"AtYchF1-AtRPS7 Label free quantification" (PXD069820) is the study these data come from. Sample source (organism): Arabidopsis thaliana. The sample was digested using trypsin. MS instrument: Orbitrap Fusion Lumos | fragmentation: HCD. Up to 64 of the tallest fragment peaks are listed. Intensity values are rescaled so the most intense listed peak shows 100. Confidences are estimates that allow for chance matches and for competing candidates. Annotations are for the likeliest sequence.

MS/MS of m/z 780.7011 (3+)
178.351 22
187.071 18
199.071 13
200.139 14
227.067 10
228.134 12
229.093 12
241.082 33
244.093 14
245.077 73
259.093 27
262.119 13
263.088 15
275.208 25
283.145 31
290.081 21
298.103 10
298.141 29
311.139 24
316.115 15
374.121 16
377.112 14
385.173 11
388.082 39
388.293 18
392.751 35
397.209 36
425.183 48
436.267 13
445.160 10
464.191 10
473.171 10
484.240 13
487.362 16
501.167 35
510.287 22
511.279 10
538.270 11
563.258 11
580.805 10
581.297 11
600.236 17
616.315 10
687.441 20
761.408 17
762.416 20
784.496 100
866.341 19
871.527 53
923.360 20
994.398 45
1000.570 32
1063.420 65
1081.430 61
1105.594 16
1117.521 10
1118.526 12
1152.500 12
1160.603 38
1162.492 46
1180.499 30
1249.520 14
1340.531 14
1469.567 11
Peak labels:
* 275.208 = y2
* 388.293 = y3
* 487.362 = y4
* 687.441 = y6
* 784.496 = y7
* 392.751 = y7++
* 871.527 = y8
* 436.267 = y8++
* 1000.570 = y9
* 1160.603 = y10
* 580.805 = y10++
* 388.082 = b3
* 501.167 = b4
* 600.236 = b5
* 866.341 = b7
* 923.360 = b8
* 994.398 = b9
* 1081.430 = b10
* 1180.499 = b11
* 1340.531 = b12
* 1469.567 = b13
* 1063.420 = b10-H2O
* 1162.492 = b11-H2O
* 473.171 = a4
* 1152.500 = a11
* 227.067 = int DE-H2O
* 245.077 = int DE
* 290.081 = int C[+57.0215]E
* 298.141 = int PAE
* 377.112 = int C[+57.0215]ES
* 385.173 = int ESPA
* 397.209 = int PAEV
Assignment: C[+39.9949]DELVEHGASVC[+57.0215]ESPAEVIKK [favoured]
Neutral mass: 2339.081 Da